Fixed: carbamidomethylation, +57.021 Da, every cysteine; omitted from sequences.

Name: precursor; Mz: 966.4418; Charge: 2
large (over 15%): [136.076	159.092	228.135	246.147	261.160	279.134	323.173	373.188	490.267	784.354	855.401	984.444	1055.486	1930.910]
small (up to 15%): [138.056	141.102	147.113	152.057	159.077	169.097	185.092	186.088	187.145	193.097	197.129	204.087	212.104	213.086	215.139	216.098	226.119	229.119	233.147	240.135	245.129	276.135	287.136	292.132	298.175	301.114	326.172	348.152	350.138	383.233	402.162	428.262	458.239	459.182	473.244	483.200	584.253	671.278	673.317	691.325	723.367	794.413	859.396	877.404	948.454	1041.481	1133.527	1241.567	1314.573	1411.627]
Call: AEPPQCTSLAWSADGQTL - 60%
Observed mass: 1930.869 Da
Marked peaks:
* 159.092 = imm W
* 215.139 = y2-H2O
* 233.147 = y2
* 673.317 = y7-H2O
* 691.325 = y7
* 859.396 = y8-H2O
* 877.404 = y8
* 948.454 = y9
* 984.444 = b9
* 1055.486 = b10
* 1241.567 = b11

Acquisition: The sample is from Mus musculus. Sample conditions: strain: NOD; material: pancreatic islets. Enzyme: trypsin. Note that the instrument was timsTOF. Where isotope peaks gave a fragment's charge, it was converted to its singly charged m/z.